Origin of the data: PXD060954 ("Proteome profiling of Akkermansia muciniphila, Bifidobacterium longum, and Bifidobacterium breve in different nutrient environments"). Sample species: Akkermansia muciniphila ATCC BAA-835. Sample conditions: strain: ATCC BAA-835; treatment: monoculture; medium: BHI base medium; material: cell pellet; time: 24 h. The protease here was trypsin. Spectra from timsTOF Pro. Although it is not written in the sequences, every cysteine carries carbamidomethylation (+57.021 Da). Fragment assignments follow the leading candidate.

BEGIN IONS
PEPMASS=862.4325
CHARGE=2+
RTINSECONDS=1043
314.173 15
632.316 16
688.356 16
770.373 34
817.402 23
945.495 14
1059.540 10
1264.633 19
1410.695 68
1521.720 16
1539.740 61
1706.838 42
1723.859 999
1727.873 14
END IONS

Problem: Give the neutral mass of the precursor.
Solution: Mass (neutral) 1722.850 Da, computed as (m/z − 1.00728) × 2.

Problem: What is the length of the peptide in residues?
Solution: Residue count: 15.

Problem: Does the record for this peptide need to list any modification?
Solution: No, none to report.

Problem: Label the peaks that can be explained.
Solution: y6 at 688.36, y7 +E at 817.40, y8 +K at 945.50, y9 +N at 1059.54, y11 2+ +GF at 632.32, y12 +F at 1410.70, y13 +E at 1539.74, y13 2+ at 770.37, b3 +AIE at 314.17, y13-H2O at 1521.72, parent at 1723.86

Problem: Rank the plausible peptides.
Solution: AIEFGFNKEELAEAR
Conf.: almost certain
Runners-up: n/a

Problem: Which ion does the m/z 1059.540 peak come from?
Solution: The peak at m/z 1059.540 is y9: the last 9 residues (NKEELAEAR), charge 1+.

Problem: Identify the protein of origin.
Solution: Peptidase M16 domain protein (Amuc_0576, B2UPD6), residues 351 to 365.

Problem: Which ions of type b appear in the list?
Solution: b3.

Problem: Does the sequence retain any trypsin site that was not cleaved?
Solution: The number of missed sites is 1: after K8.